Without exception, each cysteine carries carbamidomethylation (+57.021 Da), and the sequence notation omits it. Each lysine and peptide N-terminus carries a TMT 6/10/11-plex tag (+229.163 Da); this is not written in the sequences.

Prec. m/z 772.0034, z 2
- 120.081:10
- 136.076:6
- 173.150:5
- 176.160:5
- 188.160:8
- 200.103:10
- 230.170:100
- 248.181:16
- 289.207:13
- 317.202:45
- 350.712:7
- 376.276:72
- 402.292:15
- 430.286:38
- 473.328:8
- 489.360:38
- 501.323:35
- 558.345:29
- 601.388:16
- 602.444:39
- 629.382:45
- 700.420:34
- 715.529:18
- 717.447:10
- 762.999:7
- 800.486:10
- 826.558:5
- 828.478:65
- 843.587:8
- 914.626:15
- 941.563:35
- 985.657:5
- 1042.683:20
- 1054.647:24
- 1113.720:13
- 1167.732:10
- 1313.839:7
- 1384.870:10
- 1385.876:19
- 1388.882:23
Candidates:
  SLAGAAQILLK (confidence 99%)
Molecular formula: C65[13C]8H129N15[15N]2O18
From protein: Mediator of RNA polymerase II transcription subunit 17 (MED17, Q9NVC6)
Protein positions: 152-162
Observed mass: 1541.992 Da
Order taken from the database: none
Ions assigned: 376.276 -> y1; 489.360 -> y2; 602.444 -> y3; 715.529 -> y4; 843.587 -> y5; 914.626 -> y6; 985.657 -> y7; 1042.683 -> y8; 1113.720 -> y9; 317.202 -> b1; 430.286 -> b2; 501.323 -> b3; 558.345 -> b4; 629.382 -> b5; 700.420 -> b6; 828.478 -> b7; 941.563 -> b8; 1054.647 -> b9; 1167.732 -> b10; 826.558 -> y5-17; 289.207 -> a1; 402.292 -> a2; 473.328 -> a3; 601.388 -> a5; 800.486 -> a7; 762.999 -> precursor-18(2+); 200.103 -> int(AQ); 230.170 -> intact tag

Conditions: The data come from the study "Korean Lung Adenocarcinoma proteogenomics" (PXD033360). Sample species: Homo sapiens. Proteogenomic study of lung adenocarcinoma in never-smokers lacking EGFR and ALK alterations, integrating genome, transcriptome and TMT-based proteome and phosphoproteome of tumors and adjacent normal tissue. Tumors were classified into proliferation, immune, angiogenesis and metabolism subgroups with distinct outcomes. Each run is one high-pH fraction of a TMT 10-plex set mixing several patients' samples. Recorded for this sample: material: lung tissue; clinical group: never-smoker lung adenocarcinoma without EGFR or ALK alteration; extract: tryptic peptides, high-pH reversed-phase fraction, global proteome; fraction: 3. Proteolytic enzyme: trypsin. MS/MS on Q Exactive, fragmentation by HCD.